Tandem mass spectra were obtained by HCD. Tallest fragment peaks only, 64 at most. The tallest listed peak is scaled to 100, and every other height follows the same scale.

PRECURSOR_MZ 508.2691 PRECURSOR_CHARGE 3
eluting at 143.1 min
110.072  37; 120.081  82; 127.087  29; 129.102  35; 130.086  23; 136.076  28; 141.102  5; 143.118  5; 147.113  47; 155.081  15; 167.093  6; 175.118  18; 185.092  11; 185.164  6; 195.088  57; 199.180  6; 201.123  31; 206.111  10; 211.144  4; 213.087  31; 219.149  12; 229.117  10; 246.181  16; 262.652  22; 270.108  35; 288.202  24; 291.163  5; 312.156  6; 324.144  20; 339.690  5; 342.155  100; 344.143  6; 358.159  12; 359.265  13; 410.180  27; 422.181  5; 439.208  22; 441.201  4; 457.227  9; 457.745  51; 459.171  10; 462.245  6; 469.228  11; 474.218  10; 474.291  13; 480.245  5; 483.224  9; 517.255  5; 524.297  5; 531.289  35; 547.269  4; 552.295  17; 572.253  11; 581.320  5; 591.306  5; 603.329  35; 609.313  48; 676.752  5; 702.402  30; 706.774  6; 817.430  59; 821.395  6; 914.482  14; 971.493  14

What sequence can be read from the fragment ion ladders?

A precursor at m/z 508.2691 with charge 3+ means a neutral mass of 1521.785 Da.

y series, C-terminal end first, starting from the mass of water plus a proton (19.018):
y1 147.113: +128.095 = K
y2 246.181: +99.068 = V
y3 359.265: +113.084 = L/I
y4 474.291: +115.026 = D
y5 603.329: +129.038 = E
y6 702.402: +99.073 = V
y7 817.430: +115.028 = D
y8 914.482: +97.052 = P
Taking the last y ion from MH+ leaves 608.31 = an open gap

The b ions, taken from the N-terminus, build up from a proton (1.007):
b2 195.088: +194.081 = possibly G + H
b3 342.155: +147.067 = F
b4 439.208: +97.053 = P
b5 552.295: +113.087 = L/I
b6 609.313: +57.018 = G
b8 821.395: +212.082 = possibly D + P

These steps get as far as <gap 194.081>FPLGPDVEDLVK, leaving the gaps open. Leu and Ile weigh the same, so both are written L.

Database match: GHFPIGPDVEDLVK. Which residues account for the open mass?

GH weighs 194.080, for the gap of 194.081.
Its calculated mass is 1521.783 Da, and the precursor gives 1521.785.

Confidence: firm, 99%
Peak identities: {"110.072": "imm H", "120.081": "imm F", "127.087": "internal GP-CO", "129.102": "y1-H2O", "130.086": "y1-NH3", "147.113": "y1", "155.081": "internal GP", "167.093": "a2", "185.092": "internal PD-CO", "195.088": "b2", "201.123": "internal VE-CO", "211.144": "internal PI", "213.087": "internal PD", "229.117": "internal VE", "246.181": "y2", "270.108": "internal GPD", "312.156": "internal PDV", "324.144": "b3-H2O", "342.155": "b3", "344.143": "internal DVE", "358.159": "internal EDL", "359.265": "y3", "439.208": "b4", "457.227": "internal VEDL", "457.745": "y8++", "459.171": "internal DVED", "474.291": "y4", "480.245": "internal PIGPD", "524.297": "a5", "552.295": "b5", "581.320": "a6", "591.306": "b6-H2O", "603.329": "y5", "609.313": "b6", "702.402": "y6", "817.430": "y7", "821.395": "b8", "914.482": "y8"}